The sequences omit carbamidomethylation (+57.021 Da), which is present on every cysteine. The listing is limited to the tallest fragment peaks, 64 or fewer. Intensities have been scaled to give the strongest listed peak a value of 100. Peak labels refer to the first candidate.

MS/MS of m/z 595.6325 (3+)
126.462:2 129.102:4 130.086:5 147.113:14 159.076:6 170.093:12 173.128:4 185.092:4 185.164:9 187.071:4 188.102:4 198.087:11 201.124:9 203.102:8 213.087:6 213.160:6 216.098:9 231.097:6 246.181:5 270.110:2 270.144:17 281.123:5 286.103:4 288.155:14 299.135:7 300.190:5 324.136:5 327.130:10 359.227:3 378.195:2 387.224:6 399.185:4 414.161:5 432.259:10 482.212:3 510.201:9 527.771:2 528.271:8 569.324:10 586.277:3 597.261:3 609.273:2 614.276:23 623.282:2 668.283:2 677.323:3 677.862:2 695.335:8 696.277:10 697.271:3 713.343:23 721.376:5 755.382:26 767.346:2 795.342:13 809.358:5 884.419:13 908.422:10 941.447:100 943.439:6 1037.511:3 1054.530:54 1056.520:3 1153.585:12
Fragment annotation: 129.102 y1-H2O | 130.086 y1-NH3 | 147.113 y1 | 159.076 internal-GT | 173.128 internal-SL-CO | 185.164 internal-LV-CO | 187.071 internal-GE | 188.102 a3 | 198.087 b3-H2O | 201.124 internal-SL | 203.102 internal-TE-CO | 213.087 internal-TE-H2O | 213.160 internal-LV | 216.098 b3 | 231.097 internal-TE | 246.181 y2 | 270.144 internal-SSL-H2O | 288.155 internal-SSL | 300.190 internal-SLV | 327.130 b4-H2O | 378.195 y6 2+ | 387.224 internal-SSLV | 414.161 b5-H2O | 432.259 y3 | 527.771 y9 2+ | 569.324 y4 | 614.276 b7-H2O | 677.323 b14 2+ | 713.343 b8-H2O | 755.382 y6 | 884.419 y7 | 941.447 y8 | 1037.511 y9-NH3 | 1054.530 y9 | 1153.585 y10
First choice: GGTESSLVLGEGEHWVK
Probability: 99%
Also possible: none
PTMs: none
Theoretical neutral mass: 1783.8741 Da
Error: +0.9 ppm
Cleavages seen: 10 of 16
From protein: Jacalin-type lectin domain-containing protein (SMACR_08157, A0A8S8ZDX3)
Location: 394-410

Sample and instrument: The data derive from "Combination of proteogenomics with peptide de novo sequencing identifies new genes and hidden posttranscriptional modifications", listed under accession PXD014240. Organism: Sordaria macrospora. Sample details: strain: R19027 (wild type); genotype: wild type; genome: PRJNA391581; material: mycelium; time: 7 days; medium: BMM liquid medium; method: trypsin digestion, pH 8. Digestion protease: trypsin.